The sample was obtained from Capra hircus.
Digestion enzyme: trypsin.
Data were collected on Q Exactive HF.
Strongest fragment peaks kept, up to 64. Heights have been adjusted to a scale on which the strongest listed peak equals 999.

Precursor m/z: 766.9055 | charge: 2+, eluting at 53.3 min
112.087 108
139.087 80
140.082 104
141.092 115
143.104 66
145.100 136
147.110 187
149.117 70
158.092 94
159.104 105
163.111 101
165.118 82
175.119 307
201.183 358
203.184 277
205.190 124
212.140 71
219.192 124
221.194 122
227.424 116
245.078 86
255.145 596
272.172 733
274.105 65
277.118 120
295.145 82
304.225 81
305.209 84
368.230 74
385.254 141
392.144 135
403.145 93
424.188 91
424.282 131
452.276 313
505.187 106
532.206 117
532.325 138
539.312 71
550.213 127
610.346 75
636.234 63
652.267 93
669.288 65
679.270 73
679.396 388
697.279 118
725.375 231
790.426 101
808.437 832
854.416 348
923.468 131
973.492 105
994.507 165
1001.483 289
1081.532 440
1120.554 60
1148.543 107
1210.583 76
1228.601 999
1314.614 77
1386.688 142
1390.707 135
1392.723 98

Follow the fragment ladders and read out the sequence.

Precursor record: m/z 766.9055 | charge 2+ | neutral mass 1531.796 Da.

Take water plus a proton (19.018) as the start and read the y series from the C-terminus:
y1 175.119: +156.101 = R
y2 272.172: +97.053 = P
y3 385.254: +113.082 = L/I
y4 532.325: +147.071 = F
y5 679.396: +147.071 = F
y6 808.437: +129.041 = E
y7 923.468: +115.031 = D
y8 994.507: +71.039 = A
y9 1081.532: +87.025 = S
Subtracting the last y ion from MH+: 451.27 = F with the terminal +304.21

From a start of one proton (1.007), the b ions read from the N-terminal end:
b1 452.276: +451.269 = F with the terminal +304.21
b2 539.312: +87.036 = S
b3 610.346: +71.034 = A
b4 725.375: +115.029 = D
b5 854.416: +129.041 = E
b6 1001.483: +147.067 = F
b7 1148.543: +147.060 = F
Between the last b ion and the whole peptide (MH+ - H2O): 366.25 = residues not identified by this step

Peptide: [iTRAQ8plex]-FSADEFFIPR | calculated mass: 1531.798 Da. The steps do not tell L from I, so the letters chosen there are not shown by the ladders.

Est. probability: 99%
Peaks accounted for:
175.119 → y_1
272.172 → y_2
385.254 → y_3
532.325 → y_4
679.396 → y_5
808.437 → y_6
923.468 → y_7
994.507 → y_8
1081.532 → y_9
452.276 → b_1
539.312 → b_2
610.346 → b_3
725.375 → b_4
854.416 → b_5
1001.483 → b_6
1148.543 → b_7
158.092 → y_1-NH3
255.145 → y_2-NH3
368.230 → y_3-NH3
790.426 → y_6-H2O
424.282 → a_1
973.492 → a_6
1120.554 → a_7
245.078 → internal-DE
274.105 → internal-SAD
277.118 → internal-EF
295.145 → internal-FF
392.144 → internal-DEF
403.145 → internal-SADE
424.188 → internal-EFF
112.087 → immonium R-NH3
305.209 → cleaved tag